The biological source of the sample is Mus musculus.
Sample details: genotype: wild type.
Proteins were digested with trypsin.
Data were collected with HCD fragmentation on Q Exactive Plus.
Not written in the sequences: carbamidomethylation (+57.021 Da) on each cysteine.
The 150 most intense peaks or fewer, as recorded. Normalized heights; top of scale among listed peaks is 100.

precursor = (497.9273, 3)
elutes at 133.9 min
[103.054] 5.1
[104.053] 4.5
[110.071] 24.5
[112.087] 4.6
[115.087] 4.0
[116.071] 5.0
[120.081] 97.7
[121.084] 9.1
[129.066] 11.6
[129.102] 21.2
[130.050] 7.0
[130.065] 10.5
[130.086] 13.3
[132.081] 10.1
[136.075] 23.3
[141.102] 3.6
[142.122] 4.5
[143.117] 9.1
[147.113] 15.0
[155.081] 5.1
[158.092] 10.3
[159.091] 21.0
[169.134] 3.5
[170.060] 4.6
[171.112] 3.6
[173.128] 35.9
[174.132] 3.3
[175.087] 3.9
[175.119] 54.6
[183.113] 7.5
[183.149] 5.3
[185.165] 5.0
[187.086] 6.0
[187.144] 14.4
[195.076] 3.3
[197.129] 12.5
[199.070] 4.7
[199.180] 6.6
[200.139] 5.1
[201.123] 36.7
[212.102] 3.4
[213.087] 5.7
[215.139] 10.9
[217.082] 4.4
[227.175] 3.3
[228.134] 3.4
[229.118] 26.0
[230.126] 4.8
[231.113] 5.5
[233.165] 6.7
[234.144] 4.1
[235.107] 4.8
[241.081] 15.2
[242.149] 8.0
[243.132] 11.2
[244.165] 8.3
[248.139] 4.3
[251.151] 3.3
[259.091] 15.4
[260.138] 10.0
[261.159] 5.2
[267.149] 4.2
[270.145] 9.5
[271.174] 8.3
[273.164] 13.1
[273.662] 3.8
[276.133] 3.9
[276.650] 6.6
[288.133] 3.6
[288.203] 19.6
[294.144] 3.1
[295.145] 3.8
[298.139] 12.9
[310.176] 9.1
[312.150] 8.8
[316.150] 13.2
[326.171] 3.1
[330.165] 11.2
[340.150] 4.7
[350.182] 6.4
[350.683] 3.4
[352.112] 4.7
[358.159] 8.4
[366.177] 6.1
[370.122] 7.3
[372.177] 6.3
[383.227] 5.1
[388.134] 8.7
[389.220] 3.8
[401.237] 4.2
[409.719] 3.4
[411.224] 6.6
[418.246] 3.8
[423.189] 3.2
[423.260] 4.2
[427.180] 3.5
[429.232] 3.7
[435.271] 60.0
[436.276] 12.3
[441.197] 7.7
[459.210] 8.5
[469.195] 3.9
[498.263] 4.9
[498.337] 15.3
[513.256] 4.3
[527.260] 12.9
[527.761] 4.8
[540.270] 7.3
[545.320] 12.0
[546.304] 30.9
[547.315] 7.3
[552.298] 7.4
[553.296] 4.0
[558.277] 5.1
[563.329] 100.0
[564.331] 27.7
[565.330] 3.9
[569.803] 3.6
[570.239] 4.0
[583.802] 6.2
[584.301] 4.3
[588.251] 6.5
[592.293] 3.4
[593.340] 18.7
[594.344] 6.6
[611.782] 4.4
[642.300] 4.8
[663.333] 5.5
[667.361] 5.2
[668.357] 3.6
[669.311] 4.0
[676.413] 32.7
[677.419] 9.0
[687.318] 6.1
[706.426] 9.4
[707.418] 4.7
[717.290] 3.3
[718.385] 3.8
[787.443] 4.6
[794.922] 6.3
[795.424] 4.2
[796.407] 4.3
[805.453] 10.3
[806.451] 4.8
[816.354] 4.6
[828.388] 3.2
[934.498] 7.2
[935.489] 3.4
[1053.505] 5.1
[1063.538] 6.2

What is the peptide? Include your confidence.
VESLEEEIQFLR
P(correct): 99%

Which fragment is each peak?
112.087 imm R-NH3, 120.081 imm F, 121.084 imm F+i, 158.092 y1-NH3, 175.119 y1, 199.070 ES-H2O internal, 201.123 a2, 215.139 LE-CO internal, 217.082 ES internal, 229.118 b2, 233.165 FL-CO internal, 241.081 EE-H2O internal, 242.149 IQ internal, 243.132 LE internal, 248.139 QF-CO internal, 259.091 EE internal, 261.159 FL internal, 271.174 y2-NH3, 276.133 QF internal, 288.203 y2, 298.139 b3-H2O, 316.150 b3, 330.165 ESL internal, 370.122 EEE-H2O internal, 372.177 LEE internal, 388.134 EEE internal, 389.220 IQF internal, 401.237 a4, 411.224 b4-H2O, 418.246 y3-NH3, 429.232 b4, 435.271 y3, 436.276 y3+i, 459.210 ESLE internal, 540.270 b5-H2O, 545.320 y4-H2O, 546.304 y4-NH3, 558.277 b5, 563.329 y4, 564.331 y4+i, 565.330 y4+2i, 669.311 b6-H2O, 676.413 y5, 677.419 y5+i, 687.318 b6, 787.443 y6-H2O, 805.453 y6, 806.451 y6+i, 816.354 b7, 934.498 y7, 1063.538 y8

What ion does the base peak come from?
The ion observed at m/z 563.329 is y4. It represents the last 4 residues (QFLR), charge 1+.